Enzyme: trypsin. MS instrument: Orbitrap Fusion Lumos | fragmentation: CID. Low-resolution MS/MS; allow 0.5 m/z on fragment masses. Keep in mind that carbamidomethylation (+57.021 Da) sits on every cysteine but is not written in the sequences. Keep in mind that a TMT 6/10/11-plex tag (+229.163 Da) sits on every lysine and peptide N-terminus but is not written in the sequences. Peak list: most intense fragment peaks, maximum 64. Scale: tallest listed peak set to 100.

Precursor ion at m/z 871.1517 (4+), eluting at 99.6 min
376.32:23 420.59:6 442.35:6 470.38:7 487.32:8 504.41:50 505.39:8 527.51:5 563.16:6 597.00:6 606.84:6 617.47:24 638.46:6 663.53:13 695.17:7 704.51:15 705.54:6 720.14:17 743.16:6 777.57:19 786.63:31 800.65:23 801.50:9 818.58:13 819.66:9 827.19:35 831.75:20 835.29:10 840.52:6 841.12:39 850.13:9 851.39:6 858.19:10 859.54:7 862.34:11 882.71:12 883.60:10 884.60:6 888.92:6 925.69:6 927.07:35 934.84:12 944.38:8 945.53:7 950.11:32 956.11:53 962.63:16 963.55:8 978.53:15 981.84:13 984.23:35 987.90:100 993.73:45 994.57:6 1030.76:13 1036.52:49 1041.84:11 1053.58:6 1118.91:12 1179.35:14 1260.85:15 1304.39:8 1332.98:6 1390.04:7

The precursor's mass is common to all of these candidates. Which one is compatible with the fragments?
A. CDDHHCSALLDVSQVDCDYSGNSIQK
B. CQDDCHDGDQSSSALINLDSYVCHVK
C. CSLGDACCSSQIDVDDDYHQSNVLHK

Answer: A, CDDHHCSALLDVSQVDCDYSGNSIQK. How many b and y ions does each candidate match? 29 for A, 4 for B and 9 for C.

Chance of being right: 99%
Peak labels:
y(1): 376.32
y(2): 504.41
y(3): 617.47
y(4): 704.51
y(5): 818.58
y(7): 962.63
b(8)++: 606.84
b(9)++: 663.53
b(10)++: 720.14
b(11)++: 777.57
b(12)++: 827.19
b(14)++: 934.84
b(15)++: 984.23
b(16)++: 1041.84
b(18)++: 1179.35
b(18)+++: 786.63
b(19)++: 1260.85
b(19)+++: 841.12
b(20)++: 1304.39
b(22)+++: 927.07
b(24)+++: 993.73
b(23)+++ or y(15)-H2O++: 956.11
b(25)+++ or b(6)-H2O: 1036.52
y(2) isotope: 505.39
y(4) isotope: 705.54
y(7) isotope: 963.55